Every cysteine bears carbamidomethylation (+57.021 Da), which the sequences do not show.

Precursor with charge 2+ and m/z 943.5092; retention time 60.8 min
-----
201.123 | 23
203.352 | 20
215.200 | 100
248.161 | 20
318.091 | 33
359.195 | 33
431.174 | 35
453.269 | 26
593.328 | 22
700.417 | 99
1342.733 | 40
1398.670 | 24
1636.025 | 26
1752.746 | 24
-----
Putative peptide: LSDDLGGGSLTGLPIIETK - 0.90
Monoisotopic mass: 1885.0044 Da; Precursor mass error: -0.3 ppm; Backbone bonds with an ion: 5 of 18; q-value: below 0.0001; Protein match: ATP synthase subunit alpha (atpA, P9WPU7); Position in protein: 315-333; Observed mass: 1885.004 Da; Order not fixed by the main ion series: L1-S2, G6-L13, P14-E17, T18-K19
Matched peaks:
m/z 700.417: y6
m/z 1342.733: y14
m/z 431.174: b4
m/z 359.195: y3-H2O
m/z 318.091: internal SDD
m/z 453.269: internal PIIE
m/z 201.123: b2
m/z 248.161: y2

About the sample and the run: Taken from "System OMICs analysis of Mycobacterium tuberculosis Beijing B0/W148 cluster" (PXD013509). Sample source (organism): Mycobacterium tuberculosis. Experimental condition: material: cells; medium: Middlebrook 7H9 with OADC; extract: whole-cell lysate, in-gel trypsin digest. Cleavage enzyme: trypsin. The instrument in this experiment was Q Exactive.